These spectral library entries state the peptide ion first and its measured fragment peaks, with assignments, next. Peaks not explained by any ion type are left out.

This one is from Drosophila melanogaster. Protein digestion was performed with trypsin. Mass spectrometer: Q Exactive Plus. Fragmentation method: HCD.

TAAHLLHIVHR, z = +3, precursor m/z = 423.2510
110.072	75	immonium H
112.087	11	immonium R-17
145.097	100	a2
158.093	14	y1-17
173.092	66	b2
175.119	85	y1
262.669	11	y4^2
312.178	22	y2
322.188	33	internal AHL
331.199	25	y5^2
342.210	29	y8^3
365.889	30	y9^3
372.711	17	b7^2
389.568	15	y10^3
411.247	55	y3
444.283	18	y7^2
512.813	45	y8^2
524.331	38	y4
548.331	66	y9^2
583.849	23	y10^2
607.359	12	b6
774.472	25	y6
887.556	20	y7
Confidence: 0.99